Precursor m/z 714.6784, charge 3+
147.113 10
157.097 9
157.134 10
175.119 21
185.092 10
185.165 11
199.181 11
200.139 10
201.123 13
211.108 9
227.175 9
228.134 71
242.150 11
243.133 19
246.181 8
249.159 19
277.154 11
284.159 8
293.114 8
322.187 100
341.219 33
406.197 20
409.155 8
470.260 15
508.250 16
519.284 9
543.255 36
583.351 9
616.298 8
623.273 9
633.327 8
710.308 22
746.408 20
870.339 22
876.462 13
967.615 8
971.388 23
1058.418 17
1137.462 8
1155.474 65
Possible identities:
  INILEYIQPSTC(+57.02)SDADFR (firm, 99%)
PTMs: carbamidomethylation on C12; Molecular formula: C93H144N24O32S; Error: +1.6 ppm; Backbone bonds with an ion: 13 of 17; From protein: Coatomer subunit beta (EmuJ_000777200, A0A068Y5X9); Residues: 870-887; Organism: Echinococcus multilocularis
Identified fragments:
157.097 int(PS-CO)
175.119 y1+
185.092 int(PS)
199.181 int(IL-CO)
200.139 a2+
211.108 b2-NH3+
227.175 int(IL)
228.134 b2+
242.150 int(IQ)
243.133 int(LE)
249.159 int(YI-CO)
277.154 int(YI)
293.114 int(EY)
322.187 y2+
341.219 b3+
406.197 int(LEY)
470.260 int(NILE)
508.250 y4+
519.284 int(ILEY)
583.351 b5+
623.273 y5+
710.308 y6+
746.408 b6+
870.339 y7+
971.388 y8+
1058.418 y9+
1137.462 y10-H2O+
1155.474 y10+

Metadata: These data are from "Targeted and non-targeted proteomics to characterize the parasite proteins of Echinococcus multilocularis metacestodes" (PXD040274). The sample was obtained from Echinococcus multilocularis. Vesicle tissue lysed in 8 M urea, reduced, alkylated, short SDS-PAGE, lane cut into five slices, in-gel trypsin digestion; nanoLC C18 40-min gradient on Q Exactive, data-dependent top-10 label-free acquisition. The sample: material: metacestode vesicle tissue; method: nanoLC C18, Q Exactive, data-dependent label-free. Protease for the digest: trypsin. Which fragmentation method? HCD.